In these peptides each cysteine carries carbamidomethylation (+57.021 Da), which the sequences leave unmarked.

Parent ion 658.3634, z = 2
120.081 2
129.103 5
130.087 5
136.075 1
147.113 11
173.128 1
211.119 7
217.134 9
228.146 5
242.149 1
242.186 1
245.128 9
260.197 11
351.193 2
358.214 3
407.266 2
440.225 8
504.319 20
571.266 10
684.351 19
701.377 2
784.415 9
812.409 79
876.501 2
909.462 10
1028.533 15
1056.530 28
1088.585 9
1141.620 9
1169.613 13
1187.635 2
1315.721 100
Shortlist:
1. ARPDMLQPFLK, 0.99
Monoisotopic mass: 1314.7118 Da
Intensity explained: 98%
Protein's organism: Trichoplusia ni
Residues whose order the peaks leave open: A1-R2, P3-D4
Ion assignments:
| m/z | ion |
|---|---|
| 120.081 | immonium F |
| 129.103 | y1-H2O |
| 130.087 | y1-NH3 |
| 147.113 | y1 |
| 211.119 | b2-NH3 |
| 217.134 | PF-CO internal |
| 228.146 | b2 |
| 242.149 | LQ internal |
| 242.186 | y2-H2O |
| 245.128 | PF internal |
| 260.197 | y2 |
| 358.214 | PFL internal |
| 407.266 | y3 |
| 440.225 | b4 |
| 504.319 | y4 |
| 571.266 | b5 |
| 684.351 | b6 |
| 784.415 | a7 |
| 812.409 | b7 |
| 876.501 | y7 |
| 909.462 | b8 |
| 1028.533 | a9 |
| 1056.530 | b9 |
| 1088.585 | y9 |
| 1141.620 | a10 |
| 1169.613 | b10 |
| 1315.721 | precursor |

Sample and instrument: Species listed for the study: Spodoptera frugiperda and Trichoplusia ni. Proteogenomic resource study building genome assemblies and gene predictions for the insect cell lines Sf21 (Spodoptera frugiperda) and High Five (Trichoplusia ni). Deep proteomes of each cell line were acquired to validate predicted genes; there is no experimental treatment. The sample: strain: High Five; material: cells; extract: tryptic peptides, high pH reversed-phase prefractionated; method: MaxQuant Andromeda peak list, HCD FTMS. The peptides come from proteins digested with trypsin. Where isotope peaks gave a fragment's charge, it was converted to its singly charged m/z.